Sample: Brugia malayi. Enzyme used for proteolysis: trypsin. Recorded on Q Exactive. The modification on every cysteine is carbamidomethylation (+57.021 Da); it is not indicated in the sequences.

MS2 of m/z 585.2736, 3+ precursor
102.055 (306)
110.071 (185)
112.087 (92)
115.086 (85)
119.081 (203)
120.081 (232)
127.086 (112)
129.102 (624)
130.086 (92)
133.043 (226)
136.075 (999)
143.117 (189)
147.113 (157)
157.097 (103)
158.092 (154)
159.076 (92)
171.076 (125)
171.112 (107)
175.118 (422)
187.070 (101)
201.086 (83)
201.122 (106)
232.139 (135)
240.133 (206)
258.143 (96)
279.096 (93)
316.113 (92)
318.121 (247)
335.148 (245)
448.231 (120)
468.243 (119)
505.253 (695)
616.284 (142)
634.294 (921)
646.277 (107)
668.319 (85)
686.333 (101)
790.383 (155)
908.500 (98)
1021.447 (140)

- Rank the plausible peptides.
  EKLDAEYDGVEGLCR (near certain, 99%)

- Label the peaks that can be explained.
  y1 = 175.12, y2 = 335.15, y3 = 448.23, y4 = 505.25, y5 = 634.29, y7 = 790.38, b2 = 258.14, b6 = 686.33, b9 = 1021.45, y1-17 = 158.09, y2-17 = 318.12, y5-18 = 616.28, b2-18 = 240.13, b4-18 = 468.24, b6-18 = 668.32, a1 = 102.06, int GV-28 = 129.10, int GL-28 = 143.12, int GV = 157.10, int DA-28 = 159.08, int GL = 171.11, int DA = 187.07, int AE = 201.09, int YD = 279.10, int DAE = 316.11, immonium R-17 = 112.09, immonium C(cam) = 133.04, immonium Y = 136.08

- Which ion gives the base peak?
  m/z 136.075 is immonium Y: the immonium ion of tyrosine.

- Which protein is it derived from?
  Calcium-transporting ATPase (Bma-mca-3, A0A0J9XRD9), residues 10 to 24.

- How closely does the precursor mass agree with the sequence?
  Calculated m/z 585.2736 implies an error of +0.1 ppm.

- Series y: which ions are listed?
  y1, y2, y3, y4, y5 and y7.